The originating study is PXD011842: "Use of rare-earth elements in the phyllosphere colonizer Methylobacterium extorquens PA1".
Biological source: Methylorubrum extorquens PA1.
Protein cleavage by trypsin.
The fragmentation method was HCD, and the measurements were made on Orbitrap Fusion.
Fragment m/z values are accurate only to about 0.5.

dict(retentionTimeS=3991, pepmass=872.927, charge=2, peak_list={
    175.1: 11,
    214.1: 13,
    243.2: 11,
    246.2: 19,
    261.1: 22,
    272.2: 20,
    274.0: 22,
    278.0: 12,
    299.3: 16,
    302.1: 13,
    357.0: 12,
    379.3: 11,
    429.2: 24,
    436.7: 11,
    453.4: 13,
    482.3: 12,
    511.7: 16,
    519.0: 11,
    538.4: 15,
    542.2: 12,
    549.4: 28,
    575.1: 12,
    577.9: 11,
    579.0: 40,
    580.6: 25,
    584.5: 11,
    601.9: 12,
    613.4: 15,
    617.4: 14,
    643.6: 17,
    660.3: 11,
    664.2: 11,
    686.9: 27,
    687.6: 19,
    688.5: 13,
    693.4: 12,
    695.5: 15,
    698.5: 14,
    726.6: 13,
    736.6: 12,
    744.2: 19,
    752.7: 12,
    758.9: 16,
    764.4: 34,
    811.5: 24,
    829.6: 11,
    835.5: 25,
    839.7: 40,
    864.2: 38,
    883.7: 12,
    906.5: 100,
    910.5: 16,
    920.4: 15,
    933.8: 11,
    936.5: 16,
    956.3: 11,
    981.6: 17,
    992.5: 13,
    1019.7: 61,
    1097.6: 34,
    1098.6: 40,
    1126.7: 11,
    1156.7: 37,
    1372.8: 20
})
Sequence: SWVSEHLAAAIC(+57.02)GTSR 99%
Mods: carbamidomethylation on C12; Monoisotopic mass: 1743.8363 Da; Share of listed intensity explained: 46%; Bond coverage: 11 of 15; Residues whose order the peaks leave open: I11-S15
Peak labels: 175.1 = y1, 246.2 = a2, 274.0 = b2, 579.0 = y11 2+, 643.6 = y12 2+, 686.9 = y13 2+, 693.4 = y6, 736.6 = y14 2+, 764.4 = y7, 811.5 = a7, 829.6 = y15 2+, 835.5 = y8, 839.7 = b7, 864.2 = p-H2O 2+, 906.5 = y9, 910.5 = b8, 981.6 = b9, 1019.7 = y10, 1156.7 = y11, 1372.8 = y13